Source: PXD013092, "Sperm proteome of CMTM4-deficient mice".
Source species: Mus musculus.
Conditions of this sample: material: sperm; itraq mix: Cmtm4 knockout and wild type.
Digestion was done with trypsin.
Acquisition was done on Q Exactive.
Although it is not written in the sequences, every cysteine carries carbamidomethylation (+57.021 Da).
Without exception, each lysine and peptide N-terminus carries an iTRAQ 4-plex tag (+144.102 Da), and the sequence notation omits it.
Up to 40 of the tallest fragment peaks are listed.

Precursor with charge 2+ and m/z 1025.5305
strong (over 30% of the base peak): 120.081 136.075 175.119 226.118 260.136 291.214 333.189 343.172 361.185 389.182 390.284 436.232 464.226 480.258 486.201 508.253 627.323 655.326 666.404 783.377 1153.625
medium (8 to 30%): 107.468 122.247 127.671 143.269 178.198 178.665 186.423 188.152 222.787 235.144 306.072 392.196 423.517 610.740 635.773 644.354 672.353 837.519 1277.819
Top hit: DTFFQNPQYVFEVK
Certainty: 99%
Next best: n/a
Modified residues: only the fixed ones
Molecular formula: C92[13C]6H140N20[15N]2O26
Calculated monoisotopic mass: 2049.0451 Da
Precursor mass error: +0.7 ppm
Bonds covered: 9 of 13
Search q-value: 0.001
Protein's organism: Mus musculus
Neutral mass: 2049.046 Da
Marked peaks: 120.081 is immonium F, 136.075 is immonium Y, 226.118 is int(PQ), 260.136 is b1, 291.214 is y1, 333.189 is a2, 343.172 is b2-H2O, 361.185 is b2, 389.182 is int(PQY), 390.284 is y2, 480.258 is a3, 508.253 is b3, 627.323 is a4, 655.326 is b4, 666.404 is y4, 783.377 is b5, 1153.625 is y8